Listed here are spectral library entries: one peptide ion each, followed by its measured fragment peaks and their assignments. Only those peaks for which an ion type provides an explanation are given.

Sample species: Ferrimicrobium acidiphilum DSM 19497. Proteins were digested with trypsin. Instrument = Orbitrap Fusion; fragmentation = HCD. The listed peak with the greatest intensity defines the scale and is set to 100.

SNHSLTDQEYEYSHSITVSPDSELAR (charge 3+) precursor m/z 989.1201
983.45 <100.0> [prec-NH3^3+]  1314.62 <64.8> [y23^2+ 13C]  922.43 <56.3> [y24^3+ 13C]  1074.55 <52.6> [y10]  1214.56 <44.1> [y21^2+ 13C]  874.43 <41.2> [y8]  1271.10 <36.6> [y22^2+ 13C]  983.12 <34.4> [prec-H2O^3+]
1314.11 <31.6> [y23^2+]  922.10 <29.5> [y24^3+]  1274.66 <27.6> [y12]  1214.06 <25.8> [y21^2+]  787.40 <25.7> [y7]  1187.63 <22.0> [y11]  973.50 <19.2> [y9]  937.41 <18.2> [b16-H2O^2+]
339.14 <17.3> [b3]  889.87 <17.1> [b15^2+]  1270.59 <15.3> [y22^2+]  1163.53 <15.2> [y20^2+]  1106.52 <14.2> [y19^2+ 13C]  997.44 <13.8> [b17^2+ 13C]  1046.97 <13.8> [b18^2+ 13C]  575.32 <12.9> [y5]
946.41 <12.9> [b16^2+]  706.87 <12.3> [y13^2+ 13C]  426.17 <12.2> [b4]  706.37 <11.8> [y13^2+]  521.25 <10.8> [b5-H2O]  1037.47 <10.6> [b18-H2O^2+]  539.26 <9.3> [b5]  321.13 <9.1> [b3-H2O]
755.34 <8.8> [b7]  1012.44 <8.7> [b9]  1304.54 <8.5> [b11]  996.93 <8.2> [b17^2+]  1106.02 <8.1> [y19^2+]  846.35 <7.9> [b14^2+]  1089.98 <7.9> [b19^2+]  880.86 <7.8> [b15-H2O^2+]
1046.47 <7.5> [b18^2+]  1097.51 <7.1> [y19-NH3^2+]  640.31 <6.9> [b6]  1305.60 <6.9> [y23-NH3^2+]  831.41 <6.2> [y15^2+]  1081.49 <6.0> [b19-H2O^2+ 13C]  1467.61 <5.8> [b12]  1411.71 <5.5> [y13]
1498.75 <5.1> [y14]  1536.63 <4.4> [b13-H2O]  1097.01 <4.4> [y19-H2O^2+]  622.30 <4.2> [b6-H2O]  1080.98 <4.2> [b19-H2O^2+]  1154.52 <3.9> [y20-H2O^2+]  175.12 <3.3> [y1]
Match probability: 99%

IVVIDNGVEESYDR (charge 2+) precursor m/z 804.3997
1183.49 <100.0> [y10]  1395.64 <69.8> [y12]  213.16 <63.6> [b2]  1296.57 <61.8> [y11]  185.16 <47.4> [a2]  1068.46 <42.4> [y9]  798.33 <39.9> [y6]  312.23 <30.7> [b3]
954.42 <30.1> [y8]  1279.54 <12.7> [y11-NH3]  1166.47 <12.2> [y10-NH3]  1378.62 <8.2> [y12-NH3]  540.24 <6.4> [y4]
Match probability: 99%